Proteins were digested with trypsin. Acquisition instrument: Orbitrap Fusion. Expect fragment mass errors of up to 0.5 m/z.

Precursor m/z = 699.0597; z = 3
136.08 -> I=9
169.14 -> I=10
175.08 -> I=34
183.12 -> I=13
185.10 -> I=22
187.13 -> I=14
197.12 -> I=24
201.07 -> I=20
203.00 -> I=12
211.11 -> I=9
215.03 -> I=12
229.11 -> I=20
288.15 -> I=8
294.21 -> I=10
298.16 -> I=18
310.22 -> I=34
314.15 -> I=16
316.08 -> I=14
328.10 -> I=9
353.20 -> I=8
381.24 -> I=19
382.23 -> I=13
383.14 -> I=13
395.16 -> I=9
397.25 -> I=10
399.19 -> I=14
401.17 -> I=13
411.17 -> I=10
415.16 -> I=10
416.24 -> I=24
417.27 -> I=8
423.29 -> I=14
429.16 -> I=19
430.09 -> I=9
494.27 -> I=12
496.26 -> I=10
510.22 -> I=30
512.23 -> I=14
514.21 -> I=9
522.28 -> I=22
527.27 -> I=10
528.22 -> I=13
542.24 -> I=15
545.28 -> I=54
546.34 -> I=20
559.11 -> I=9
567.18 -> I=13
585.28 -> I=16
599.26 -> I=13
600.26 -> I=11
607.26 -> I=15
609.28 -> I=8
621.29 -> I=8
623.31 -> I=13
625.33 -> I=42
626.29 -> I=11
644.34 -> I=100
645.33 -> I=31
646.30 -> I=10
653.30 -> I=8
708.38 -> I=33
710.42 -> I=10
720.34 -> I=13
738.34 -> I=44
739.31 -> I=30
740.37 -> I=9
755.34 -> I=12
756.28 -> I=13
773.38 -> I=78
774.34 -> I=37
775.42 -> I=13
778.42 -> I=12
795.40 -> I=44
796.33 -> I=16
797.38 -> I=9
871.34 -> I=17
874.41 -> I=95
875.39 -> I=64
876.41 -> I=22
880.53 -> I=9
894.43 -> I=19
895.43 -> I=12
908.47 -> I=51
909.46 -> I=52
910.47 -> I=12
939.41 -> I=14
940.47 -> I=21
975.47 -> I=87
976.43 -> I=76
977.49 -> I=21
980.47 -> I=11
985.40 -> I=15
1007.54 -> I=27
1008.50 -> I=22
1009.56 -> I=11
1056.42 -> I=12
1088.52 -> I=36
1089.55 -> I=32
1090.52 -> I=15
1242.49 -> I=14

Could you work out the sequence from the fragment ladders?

Since the precursor at m/z 699.0597 has charge 3+, its neutral mass is 2094.157 Da.

Reading the y ions from the C-terminus, with water plus a proton (19.018) as the start:
y1 175.08: +156.06 = R
y2 288.15: +113.07 = L/I
y3 416.24: +128.09 = K/Q
y4 545.28: +129.04 = E
y5 644.34: +99.06 = V
y6 773.38: +129.04 = E
y7 874.41: +101.03 = T
y8 975.47: +101.06 = T
y9 1088.52: +113.05 = L/I
Delta (MH+ - last y): 1006.64 = an unread stretch

The b ladder begins at 1.007 (a proton) and is read from the N-terminus:
b2 211.11: +210.10 = a gap (could be L/I + P, in either order)
b3 310.22: +99.11 = V
b4 423.29: +113.07 = L/I
b5 494.27: +70.98 = A
b6 623.31: +129.04 = E
b7 738.34: +115.03 = D
b9 908.47: +170.13 = a gap (could be A + V, or G + L/I, in either order)
b10 1007.54: +99.07 = V

These singly charged ions give only part of the sequence: {210.10}VLAED{170.13}VLTTEVE(K/Q)LR. Each L may be isoleucine.

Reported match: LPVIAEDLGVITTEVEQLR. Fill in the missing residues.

210.10: LP, 210.137 by calculation
170.13: LG, 170.106 by calculation
Calculated mass 2094.157 Da; observed 2094.157 Da.

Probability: 99%
Peak identities: {"644.34": "y_5", "874.41": "y_7", "975.47": "y_8", "773.38": "y_6", "875.39": "y_7 isotope", "545.28": "y_4", "908.47": "b_9", "738.34": "b_7", "774.34": "y_6 isotope", "1088.52": "y_9", "175.08": "y_1", "310.22": "b_3", "645.33": "y_5 isotope", "1007.54": "b_10", "416.24": "y_3", "1008.50": "b_10 isotope", "546.34": "y_4 isotope", "423.29": "b_4", "399.19": "y_3-NH3", "183.12": "a_2", "623.31": "b_6", "720.34": "b_7-H2O", "528.22": "y_4-NH3", "755.34": "y_6-H2O", "494.27": "b_5", "527.27": "y_4-H2O", "710.42": "a_7", "211.11": "b_2", "288.15": "y_2", "417.27": "y_3 isotope"}